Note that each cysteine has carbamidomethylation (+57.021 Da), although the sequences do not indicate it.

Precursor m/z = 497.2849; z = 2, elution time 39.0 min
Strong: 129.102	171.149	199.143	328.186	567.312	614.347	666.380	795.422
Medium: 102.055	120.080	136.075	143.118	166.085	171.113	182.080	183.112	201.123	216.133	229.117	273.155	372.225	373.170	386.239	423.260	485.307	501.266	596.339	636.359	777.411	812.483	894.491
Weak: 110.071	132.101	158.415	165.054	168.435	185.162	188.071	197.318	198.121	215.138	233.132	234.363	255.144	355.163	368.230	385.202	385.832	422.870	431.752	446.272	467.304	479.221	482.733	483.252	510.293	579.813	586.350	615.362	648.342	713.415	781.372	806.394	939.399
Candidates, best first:
  VVEVGSKIY [99%]
Modified residues: none
Formula: C46H76N10O14
Precursor mass error: +1.0 ppm
Share of listed intensity explained: 62%
Organism: Homo sapiens
Observed mass: 992.555 Da
Marked peaks:
- y1, 182.080
- y3, 423.260
- y4, 510.293
- y5, 567.312
- y6, 666.380
- y7, 795.422
- y8, 894.491
- b2, 199.143
- b3, 328.186
- b8, 812.483
- y7-H2O, 777.411
- a2, 171.149
- internal-SK-H2O, 198.121
- internal-VE-CO, 201.123
- internal-SK, 216.133
- internal-VE, 229.117
- internal-GSK-H2O, 255.144
- internal-GSK, 273.155
- internal-VGSK, 372.225
- internal-EVGS, 373.170
- internal-GSKI, 386.239
- Imm-E, 102.055
- Imm-Y, 136.075

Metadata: The sample was sourced from Homo sapiens. Precursors were fragmented using HCD.